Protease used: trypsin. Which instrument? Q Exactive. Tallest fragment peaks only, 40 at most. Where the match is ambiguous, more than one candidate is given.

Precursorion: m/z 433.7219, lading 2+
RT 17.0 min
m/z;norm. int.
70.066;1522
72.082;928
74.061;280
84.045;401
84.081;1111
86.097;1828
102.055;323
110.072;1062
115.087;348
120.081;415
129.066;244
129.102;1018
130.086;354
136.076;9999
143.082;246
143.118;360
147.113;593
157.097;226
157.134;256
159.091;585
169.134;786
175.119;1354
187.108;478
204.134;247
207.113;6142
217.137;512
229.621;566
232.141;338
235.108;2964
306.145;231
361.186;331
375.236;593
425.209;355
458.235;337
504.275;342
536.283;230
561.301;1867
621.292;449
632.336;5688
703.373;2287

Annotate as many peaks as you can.
V immonium = 72.082, T immonium = 74.061, E-H2O immonium = 84.045, E immonium = 102.055, int. AA-CO = 115.087, int. AG = 129.066, Y immonium = 136.076, int. AA = 143.082, y1+ = 175.119, a2+ = 207.113, b2+ = 235.108, b3+ = 306.145, y3+ = 375.236, precursor-NH3++ = 425.209, y4+ = 504.275, y5+ = 561.301, y6+ = 632.336, y7+ = 703.373

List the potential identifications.
YAAGETVR 99%

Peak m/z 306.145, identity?
The ion at m/z 306.145 is b3+, corresponding to the first 3 residues (YAA), charge 1+.